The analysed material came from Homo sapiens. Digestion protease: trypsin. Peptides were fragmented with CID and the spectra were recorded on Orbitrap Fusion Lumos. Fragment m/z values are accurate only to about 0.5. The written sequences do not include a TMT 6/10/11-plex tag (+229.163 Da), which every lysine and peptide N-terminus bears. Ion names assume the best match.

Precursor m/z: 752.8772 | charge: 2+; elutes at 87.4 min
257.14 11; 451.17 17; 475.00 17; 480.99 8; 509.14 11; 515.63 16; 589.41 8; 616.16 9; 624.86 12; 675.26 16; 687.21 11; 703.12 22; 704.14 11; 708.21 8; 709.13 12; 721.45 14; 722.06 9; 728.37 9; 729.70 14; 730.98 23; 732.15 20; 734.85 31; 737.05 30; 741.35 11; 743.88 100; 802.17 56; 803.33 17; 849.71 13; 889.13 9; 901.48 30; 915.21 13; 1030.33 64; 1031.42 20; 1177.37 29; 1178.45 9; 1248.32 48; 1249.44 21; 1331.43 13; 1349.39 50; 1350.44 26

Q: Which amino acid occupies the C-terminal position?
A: H, histidine.

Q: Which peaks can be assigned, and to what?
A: 475.00 [y4], 703.12 [y6 +VE], 889.13 [y8 +AD], 616.16 [b4], 687.21 [b5 +A], 802.17 [b6 +D], 1030.33 [b8 +VE], 1177.37 [b9 +F], 1248.32 [b10 +A], 1349.39 [b11 +T], 1331.43 [b11-H2O], 743.88 [parent-H2O++], 704.14 [y6 isotope], 803.33 [b6 isotope], 1031.42 [b8 isotope], 1178.45 [b9 isotope], 1249.44 [b10 isotope], 1350.44 [b11 isotope]

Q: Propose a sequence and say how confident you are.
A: {"VTGEADVEFATH": "99%"}

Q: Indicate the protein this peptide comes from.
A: Heterogeneous nuclear ribonucleoprotein H (HNRNPH1, P31943), residues 327 to 338; the same sequence is also encoded elsewhere (other genes: 2).

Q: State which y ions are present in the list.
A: y4, y6 and y8.

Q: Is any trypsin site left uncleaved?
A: The peptide contains none.